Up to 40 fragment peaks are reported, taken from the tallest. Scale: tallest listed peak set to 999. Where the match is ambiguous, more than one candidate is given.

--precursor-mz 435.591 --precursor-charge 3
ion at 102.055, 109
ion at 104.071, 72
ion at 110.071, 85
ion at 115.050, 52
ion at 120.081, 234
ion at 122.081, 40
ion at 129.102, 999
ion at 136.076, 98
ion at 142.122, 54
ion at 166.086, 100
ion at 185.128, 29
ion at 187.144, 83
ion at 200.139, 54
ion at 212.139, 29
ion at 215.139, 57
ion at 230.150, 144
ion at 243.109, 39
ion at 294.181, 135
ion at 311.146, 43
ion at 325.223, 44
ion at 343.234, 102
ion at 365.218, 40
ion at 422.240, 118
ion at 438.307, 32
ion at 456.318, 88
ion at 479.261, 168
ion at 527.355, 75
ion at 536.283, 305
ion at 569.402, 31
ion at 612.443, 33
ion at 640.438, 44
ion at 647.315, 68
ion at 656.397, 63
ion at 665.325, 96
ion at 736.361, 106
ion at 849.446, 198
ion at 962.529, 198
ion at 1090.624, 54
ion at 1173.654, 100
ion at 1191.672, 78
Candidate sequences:
  ITKILAEGGGAKF | very high, 99%
Modifications: none
Calculated monoisotopic mass: 1303.7500 Da
Share of listed intensity explained: 66%
Bond coverage: 12 of 12
Source protein: Elongation factor Tu, mitochondrial (TUFM, P49411)
Taxon: Homo sapiens
Residues whose order the peaks leave open: none
Ions assigned:
y(1)	166.086
y(2)	294.181
y(3)	365.218
y(4)	422.240
y(5)	479.261
y(6)	536.283
y(7)	665.325
y(8)	736.361
y(9)	849.446
y(10)	962.529
y(11)	1090.624
y(12)	1191.672
b(2)	215.139
b(3)	343.234
b(4)	456.318
b(5)	569.402
b(6)	640.438
y(7)-H2O	647.315
y(12)-H2O	1173.654
b(3)-H2O	325.223
b(4)-H2O	438.307
a(2)	187.144
a(6)	612.443
internal GG	115.050
internal LA	185.128
internal AK	200.139
internal TK-H2O	212.139
internal TK	230.150
internal GGGA	243.109
imm(E)	102.055
imm(F)	120.081

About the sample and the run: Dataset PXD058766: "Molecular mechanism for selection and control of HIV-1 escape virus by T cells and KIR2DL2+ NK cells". Species listed for the study: Homo sapiens and Human immunodeficiency virus 1. The study examines how HLA-C*12:02-restricted CD8+ T cells select an HIV-1 Pol escape mutant (PolV472A) and how KIR2DL2+ NK cells recognise cells infected with it. HLA class I immunopeptidomes were profiled from CD4.221-C*12:02 cells infected with wild-type NL4-3 or the PolV472A mutant virus, each sample split into odd and even HPLC fraction pools. Keep in mind that nobody digested this sample with a protease before measuring it. Tandem mass spectra were obtained on Q Exactive HF.